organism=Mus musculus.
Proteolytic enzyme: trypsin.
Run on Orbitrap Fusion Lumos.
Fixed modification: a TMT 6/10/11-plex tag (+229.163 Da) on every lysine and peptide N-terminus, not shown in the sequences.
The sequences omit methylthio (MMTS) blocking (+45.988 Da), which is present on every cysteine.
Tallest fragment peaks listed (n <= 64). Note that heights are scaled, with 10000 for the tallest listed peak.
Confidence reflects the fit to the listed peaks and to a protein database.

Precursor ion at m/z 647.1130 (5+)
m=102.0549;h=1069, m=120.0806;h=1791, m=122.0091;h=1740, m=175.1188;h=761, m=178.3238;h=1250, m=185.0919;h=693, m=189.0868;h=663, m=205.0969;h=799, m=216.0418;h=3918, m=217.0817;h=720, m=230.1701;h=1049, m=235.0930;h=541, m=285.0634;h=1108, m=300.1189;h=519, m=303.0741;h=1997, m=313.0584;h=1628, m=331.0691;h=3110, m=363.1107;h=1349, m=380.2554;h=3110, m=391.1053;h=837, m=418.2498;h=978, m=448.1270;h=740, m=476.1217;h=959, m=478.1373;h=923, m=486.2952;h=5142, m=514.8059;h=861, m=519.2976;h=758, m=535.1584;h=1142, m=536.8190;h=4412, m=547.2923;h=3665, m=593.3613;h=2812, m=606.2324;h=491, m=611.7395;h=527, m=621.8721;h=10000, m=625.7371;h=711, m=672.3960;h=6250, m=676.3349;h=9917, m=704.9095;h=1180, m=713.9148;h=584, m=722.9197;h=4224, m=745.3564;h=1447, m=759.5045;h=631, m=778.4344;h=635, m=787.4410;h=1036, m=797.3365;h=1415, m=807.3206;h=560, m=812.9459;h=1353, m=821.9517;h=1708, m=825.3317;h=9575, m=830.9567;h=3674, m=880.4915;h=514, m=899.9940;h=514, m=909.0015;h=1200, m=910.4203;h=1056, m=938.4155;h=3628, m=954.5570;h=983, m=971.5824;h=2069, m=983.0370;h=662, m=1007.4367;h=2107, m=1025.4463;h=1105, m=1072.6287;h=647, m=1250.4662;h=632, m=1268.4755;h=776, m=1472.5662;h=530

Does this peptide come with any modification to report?
Modified: yes (phosphorylation on Y8).

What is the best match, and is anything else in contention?
- STEECLSY(+79.97)FGVSETTGLTPDQVKR (0.98)

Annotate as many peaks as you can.
102.0549: E immonium
120.0806: F immonium
175.1188: y1
189.0868: internal SE-CO
205.0969: internal FG
216.0418: Y(ph) immonium
217.0817: internal SE
230.1701: tag ion
303.0741: internal SY(+79.97)-CO
313.0584: internal SY(+79.97)-H2O
331.0691: internal SY(+79.97)
363.1107: internal Y(+79.97)F-CO
380.2554: y4 2+
391.1053: internal Y(+79.97)F
418.2498: b2
448.1270: internal Y(+79.97)FG
478.1373: internal SY(+79.97)F
486.2952: y6 2+
519.2976: a3
535.1584: internal SY(+79.97)FG
536.8190: y7 2+
547.2923: b3
593.3613: y8 2+
621.8721: y9 2+
672.3960: y10 2+
676.3349: b4
713.9148: y11-H2O 2+
722.9197: y11 2+
759.5045: y4
778.4344: y12-H2O 2+
787.4410: y12 2+
797.3365: a5
807.3206: b5-H2O
821.9517: y13-H2O 2+
825.3317: b5
830.9567: y13 2+
880.4915: y14 2+
899.9940: y15-H2O 2+
909.0015: y15 2+
910.4203: a6
938.4155: b6
954.5570: y6-NH3
971.5824: y6
1007.4367: b7-H2O
1025.4463: b7
1072.6287: y7
1250.4662: b8-H2O
1268.4755: b8
1472.5662: b10

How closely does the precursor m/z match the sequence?
The error is +0.1 ppm, given a calculated m/z of 647.1129.